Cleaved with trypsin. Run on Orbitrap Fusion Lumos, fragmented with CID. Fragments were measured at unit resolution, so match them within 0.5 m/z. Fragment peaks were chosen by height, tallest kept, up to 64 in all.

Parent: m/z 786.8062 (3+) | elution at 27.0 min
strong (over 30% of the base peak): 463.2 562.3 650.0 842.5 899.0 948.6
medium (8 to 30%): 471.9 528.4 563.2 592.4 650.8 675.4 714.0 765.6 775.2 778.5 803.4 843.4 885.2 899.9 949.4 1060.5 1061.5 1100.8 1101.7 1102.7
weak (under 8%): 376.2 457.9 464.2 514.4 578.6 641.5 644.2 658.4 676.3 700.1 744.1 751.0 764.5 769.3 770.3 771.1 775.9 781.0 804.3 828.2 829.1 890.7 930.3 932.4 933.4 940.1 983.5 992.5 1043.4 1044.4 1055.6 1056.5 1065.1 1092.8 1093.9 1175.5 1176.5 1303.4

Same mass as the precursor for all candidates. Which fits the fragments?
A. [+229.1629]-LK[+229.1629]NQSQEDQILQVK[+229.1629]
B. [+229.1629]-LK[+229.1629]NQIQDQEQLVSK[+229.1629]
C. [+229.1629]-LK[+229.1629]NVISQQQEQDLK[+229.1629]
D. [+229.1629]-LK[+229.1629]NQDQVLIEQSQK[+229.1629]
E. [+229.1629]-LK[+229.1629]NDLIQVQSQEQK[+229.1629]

B
Matched fragment ions of the b and y series: 6 for A, 21 for B, 3 for C, 4 for D and 5 for E.

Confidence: 99%
Peak annotations: 376.2: y1, 463.2: y2, 464.2: y2 iso1, 471.9: b4²⁺, 528.4: b5²⁺, 562.3: y3, 563.2: y3 iso1, 592.4: b6²⁺, 650.0: b7²⁺, 658.4: y4-NH3, 675.4: y4, 676.3: y4 iso1, 714.0: b8²⁺, 778.5: b9²⁺, 803.4: y5, 804.3: y5 iso1, 842.5: b10²⁺, 899.0: b11²⁺, 932.4: y6, 933.4: y6 iso1, 948.6: b12²⁺, 1055.6: b5, 1060.5: y7, 1061.5: y7 iso1, 1175.5: y8, 1176.5: y8 iso1